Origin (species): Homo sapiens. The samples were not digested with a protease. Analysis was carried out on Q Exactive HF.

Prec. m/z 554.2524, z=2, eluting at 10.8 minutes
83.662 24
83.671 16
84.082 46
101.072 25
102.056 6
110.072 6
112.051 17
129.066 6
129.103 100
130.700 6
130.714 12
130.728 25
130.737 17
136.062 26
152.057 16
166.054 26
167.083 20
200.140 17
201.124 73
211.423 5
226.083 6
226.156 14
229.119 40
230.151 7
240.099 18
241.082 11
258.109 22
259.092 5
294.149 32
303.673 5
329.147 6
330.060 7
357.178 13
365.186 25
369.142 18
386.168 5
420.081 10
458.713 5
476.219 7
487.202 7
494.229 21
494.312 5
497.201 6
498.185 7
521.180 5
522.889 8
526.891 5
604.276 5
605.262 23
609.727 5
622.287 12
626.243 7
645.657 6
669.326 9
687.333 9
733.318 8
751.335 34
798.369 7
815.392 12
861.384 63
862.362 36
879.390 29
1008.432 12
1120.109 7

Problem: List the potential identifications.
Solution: VEQEQEAKM[Oxidation] (99%)

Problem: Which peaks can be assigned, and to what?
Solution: [(166.054, "y1"), (294.149, "y2"), (365.186, "y3"), (494.229, "y4"), (622.287, "y5"), (751.335, "y6"), (879.390, "y7"), (1008.432, "y8"), (229.119, "b2"), (357.178, "b3"), (230.151, "y2-CH4SO"), (476.219, "y4-H2O"), (604.276, "y5-H2O"), (605.262, "y5-NH3"), (687.333, "y6-CH4SO"), (733.318, "y6-H2O"), (815.392, "y7-CH4SO"), (861.384, "y7-H2O"), (862.362, "y7-NH3"), (201.124, "a2"), (200.140, "internal AK"), (240.099, "internal EQ-H2O"), (258.109, "internal EQ"), (329.147, "internal QEA"), (386.168, "internal QEQ"), (84.082, "immonium K-NH3"), (101.072, "immonium Q"), (102.056, "immonium E")]

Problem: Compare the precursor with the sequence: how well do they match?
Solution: Error -1.0 ppm vs. calculated m/z 554.2530.

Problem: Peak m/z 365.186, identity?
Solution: m/z 365.186 is identified as y3, representing the last 3 residues (AKM), charge 1+.